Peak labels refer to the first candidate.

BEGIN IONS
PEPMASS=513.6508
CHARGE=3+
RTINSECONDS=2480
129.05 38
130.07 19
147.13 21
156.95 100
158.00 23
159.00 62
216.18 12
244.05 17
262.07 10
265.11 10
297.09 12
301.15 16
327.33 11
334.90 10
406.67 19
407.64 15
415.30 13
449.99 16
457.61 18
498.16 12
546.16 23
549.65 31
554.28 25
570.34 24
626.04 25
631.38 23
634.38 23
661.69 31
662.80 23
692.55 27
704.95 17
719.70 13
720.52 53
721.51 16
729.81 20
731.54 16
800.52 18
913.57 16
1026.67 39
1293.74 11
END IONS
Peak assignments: 147.13 y1, 800.52 y7, 913.57 y8, 457.61 y8++, 1026.67 y9, 570.34 y10++, 634.38 y11++, 720.52 y13++, 156.95 b2, 244.05 a3, 129.05 a2 or y1-H2O
Candidate: VGDQILLAIRGQKK 0.99
Modifications: none
Chemical formula: C68H123N21O19
Calculated mass: 1537.9304 Da
Mass error: +0.1 ppm
Share of listed intensity explained: 39%
Cleavages seen: 8 of 13
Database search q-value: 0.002
Protein's organism: Mus musculus
Neutral mass: 1537.931 Da

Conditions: The sample derives from Mus musculus. Sample conditions: strain: Swiss; material: brain synaptic membrane fraction; time: postnatal day 15. Cleavage enzyme: trypsin. Recorded with HCD fragmentation (instrument: Orbitrap Fusion). Fragment tolerance: 0.5 m/z.